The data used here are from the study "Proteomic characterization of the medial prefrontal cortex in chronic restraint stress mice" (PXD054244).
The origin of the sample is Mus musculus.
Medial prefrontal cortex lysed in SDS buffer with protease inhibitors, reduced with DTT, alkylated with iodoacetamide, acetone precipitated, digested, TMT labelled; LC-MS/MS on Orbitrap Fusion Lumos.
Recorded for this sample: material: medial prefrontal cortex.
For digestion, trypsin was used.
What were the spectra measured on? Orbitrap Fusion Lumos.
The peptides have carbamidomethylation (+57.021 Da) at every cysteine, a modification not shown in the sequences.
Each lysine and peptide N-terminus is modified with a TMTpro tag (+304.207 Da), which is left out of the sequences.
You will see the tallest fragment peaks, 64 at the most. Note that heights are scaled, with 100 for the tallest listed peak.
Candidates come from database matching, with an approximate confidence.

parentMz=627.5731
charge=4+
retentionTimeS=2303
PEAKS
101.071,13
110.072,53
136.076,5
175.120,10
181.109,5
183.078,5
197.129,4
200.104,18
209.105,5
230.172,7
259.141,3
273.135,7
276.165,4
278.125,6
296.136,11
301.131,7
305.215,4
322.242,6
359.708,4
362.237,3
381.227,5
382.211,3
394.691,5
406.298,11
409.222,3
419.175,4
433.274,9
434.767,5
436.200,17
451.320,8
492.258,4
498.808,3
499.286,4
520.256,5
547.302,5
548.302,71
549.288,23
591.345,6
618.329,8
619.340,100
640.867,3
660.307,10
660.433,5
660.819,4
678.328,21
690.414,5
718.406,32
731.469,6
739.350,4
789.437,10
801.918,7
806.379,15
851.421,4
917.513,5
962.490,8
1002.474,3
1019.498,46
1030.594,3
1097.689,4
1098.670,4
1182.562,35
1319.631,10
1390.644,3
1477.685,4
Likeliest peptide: GADAVAQISAHYGGVQEICTR
Probability: 99%
Modifications: only the fixed ones; Molecular formula: C100[13C]7H172N30[15N]2O35S; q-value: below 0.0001; Source protein: Plasma membrane calcium-transporting ATPase 4 (Atp2b4, Q6Q477); Location: 37-57; Order not shown by the fragments: none
Fragment ions:
101.071 Imm-Q
110.072 Imm-H
136.076 Imm-Y
175.120 y(1)
181.109 int. AH-CO
200.104 int. AQ
209.105 int. AH
259.141 y(2)-NH3
273.135 int. HY-CO
276.165 y(2)
278.125 int. SAH-H2O
296.136 int. SAH
301.131 int. HY
305.215 cleaved tag
362.237 b(1)
394.691 y(6)-H2O++
409.222 int. ISAH
419.175 y(3)-NH3
433.274 b(2)
436.200 y(3)
548.302 b(3)
549.288 y(4)
591.345 a(4)
619.340 b(4)
660.307 y(11)++
678.328 y(5)
690.414 a(5)
718.406 b(5)
739.350 y(13)++
789.437 b(6)
801.918 b(14)++
806.379 y(6)
851.421 y(15)-NH3++
917.513 b(7)
962.490 y(8)
1002.474 y(9)-NH3
1019.498 y(9)
1030.594 b(8)
1182.562 y(10)
1319.631 y(11)
1390.644 y(12)
1477.685 y(13)